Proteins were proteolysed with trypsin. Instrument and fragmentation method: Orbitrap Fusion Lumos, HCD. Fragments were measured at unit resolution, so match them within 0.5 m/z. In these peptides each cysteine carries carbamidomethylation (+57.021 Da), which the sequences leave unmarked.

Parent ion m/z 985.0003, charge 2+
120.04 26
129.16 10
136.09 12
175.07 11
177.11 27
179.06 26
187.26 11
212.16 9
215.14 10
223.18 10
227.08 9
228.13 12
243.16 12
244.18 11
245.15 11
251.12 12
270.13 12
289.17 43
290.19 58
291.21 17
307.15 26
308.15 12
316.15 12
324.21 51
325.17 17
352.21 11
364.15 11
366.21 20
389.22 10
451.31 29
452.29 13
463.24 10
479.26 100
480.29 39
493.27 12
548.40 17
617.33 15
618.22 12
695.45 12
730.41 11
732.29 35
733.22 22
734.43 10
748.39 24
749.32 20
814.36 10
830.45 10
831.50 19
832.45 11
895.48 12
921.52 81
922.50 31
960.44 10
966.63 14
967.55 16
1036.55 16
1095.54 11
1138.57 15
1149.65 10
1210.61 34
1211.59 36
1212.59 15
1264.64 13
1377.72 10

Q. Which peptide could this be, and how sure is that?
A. SYLEVLDLDPEFPLYR
ID confidence: 99%

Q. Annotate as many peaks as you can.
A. 175.07 y1; 451.31 y3; 548.40 y4; 695.45 y5; 921.52 y7; 1036.55 y8; 1149.65 y9; 1264.64 y10; 1377.72 y11; 251.12 b2; 364.15 b3; 493.27 b4; 223.18 a2; 120.04 Imm-F; 136.09 Imm-Y; 922.50 y7 iso1

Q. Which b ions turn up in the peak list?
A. b2, b3 and b4.

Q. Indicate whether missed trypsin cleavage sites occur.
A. None.